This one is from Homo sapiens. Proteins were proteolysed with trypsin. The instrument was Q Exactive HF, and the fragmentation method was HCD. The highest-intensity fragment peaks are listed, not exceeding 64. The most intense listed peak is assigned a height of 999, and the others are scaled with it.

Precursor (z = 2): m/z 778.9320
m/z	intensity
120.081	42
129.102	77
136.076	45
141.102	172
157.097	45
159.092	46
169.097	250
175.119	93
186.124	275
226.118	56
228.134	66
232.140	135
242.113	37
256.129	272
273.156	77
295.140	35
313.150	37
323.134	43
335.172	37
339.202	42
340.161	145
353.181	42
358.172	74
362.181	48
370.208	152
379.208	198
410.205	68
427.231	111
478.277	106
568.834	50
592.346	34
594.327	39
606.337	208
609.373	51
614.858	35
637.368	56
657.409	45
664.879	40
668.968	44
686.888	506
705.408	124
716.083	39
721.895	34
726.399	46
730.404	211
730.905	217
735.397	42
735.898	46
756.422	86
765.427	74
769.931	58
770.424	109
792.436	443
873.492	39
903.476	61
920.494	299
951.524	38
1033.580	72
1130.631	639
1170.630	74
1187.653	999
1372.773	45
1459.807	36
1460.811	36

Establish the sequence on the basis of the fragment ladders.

The uncharged mass of the precursor at m/z 778.9320 (2+) is 1555.849 Da.

The y ions, taken from the C-terminus, build up from water plus a proton (19.018):
y1 175.119: +156.101 = R
y2 232.140: +57.021 = G
y3 379.208: +147.068 = F
y4 478.277: +99.069 = V
y5 606.337: +128.060 = Q
y6 705.408: +99.071 = V
y7 792.436: +87.028 = S
y8 920.494: +128.058 = Q
y9 1033.580: +113.086 = L/I
y10 1130.631: +97.051 = P
y11 1187.653: +57.022 = G
y12 1372.773: +185.120 = K(+57.02)
y13 1459.807: +87.034 = S
What is left from the last y ion to MH+: 97.05 = P

The b series is read from the N-terminus and starts from a proton (1.007):
b? 370.208: +369.201 = residues not identified by this step
b? 427.231: +57.023 = G
b? 637.368: +210.137 = a gap consistent with L/I + P
b? 765.427: +128.059 = Q
b? 951.524: +186.097 = a gap consistent with W, or S + V

PSK(cam)GPLQSVQVFGR matches; calculated mass 1555.847 Da. The masses do not tell L from I, so that choice is not read from the ladders.

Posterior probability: 90%
Fragment assignments: 120.081: immonium F | 157.097: a2 | 175.119: y1 | 228.134: int VQ | 232.140: y2 | 273.156: int SK(cam) | 339.202: int PLQ | 353.181: b3-17 | 362.181: y3-17 | 370.208: b3 | 379.208: y3 | 410.205: b4-17 | 427.231: b4 | 478.277: y4 | 594.327: y11^2 | 606.337: y5 | 609.373: a6 | 637.368: b6 | 686.888: y12^2 | 705.408: y6 | 721.895: y13-17^2 | 730.404: y13^2 | 730.905: y13^2 M+1 | 765.427: b7 | 769.931: prec-18^2 | 770.424: prec-17^2 | 792.436: y7 | 903.476: y8-17 | 920.494: y8 | 951.524: b9 | 1033.580: y9 | 1130.631: y10 | 1170.630: y11-17 | 1187.653: y11 | 1372.773: y12 | 1459.807: y13 | 1460.811: y13 M+1